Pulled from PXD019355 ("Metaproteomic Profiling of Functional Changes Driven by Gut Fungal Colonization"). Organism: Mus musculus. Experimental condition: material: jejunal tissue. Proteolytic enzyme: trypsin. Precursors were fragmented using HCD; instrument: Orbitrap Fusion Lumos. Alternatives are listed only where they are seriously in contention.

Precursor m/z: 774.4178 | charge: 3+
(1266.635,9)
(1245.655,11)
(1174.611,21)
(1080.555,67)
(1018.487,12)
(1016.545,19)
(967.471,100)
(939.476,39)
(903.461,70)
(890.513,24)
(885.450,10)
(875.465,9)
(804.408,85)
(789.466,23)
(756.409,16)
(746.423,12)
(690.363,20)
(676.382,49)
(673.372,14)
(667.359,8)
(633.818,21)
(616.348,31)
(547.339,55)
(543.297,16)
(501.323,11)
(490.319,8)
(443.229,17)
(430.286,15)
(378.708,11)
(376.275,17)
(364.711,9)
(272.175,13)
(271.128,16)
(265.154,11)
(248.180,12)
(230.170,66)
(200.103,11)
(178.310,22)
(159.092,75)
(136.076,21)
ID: (+229.16)-SLADGTELTGAWTIEGNK(+229.16)
Est. probability: 99%
Formula: C96[13C]8H167N23[15N]2O34
Calculated mass: 2320.2316 Da
Share of listed intensity explained: 51%
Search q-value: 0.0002
Taxon: Mus musculus
Neutral mass: 2320.232 Da
Order not fixed by the main ion series: S1-L2, T6-E7, T9-G10
Ions assigned: {"imm. W": 159.092, "whole tag": 230.170, "y1": 376.275, "b2": 430.286, "y2": 490.319, "b3": 501.323, "y3": 547.339, "b4": 616.348, "b5": 673.372, "y4": 676.382, "b6-H2O": 756.409, "y5": 789.466, "a7": 875.465, "b7-H2O": 885.450, "y6": 890.513, "b7": 903.461, "b8": 1016.545, "b10": 1174.611, "b11": 1245.655}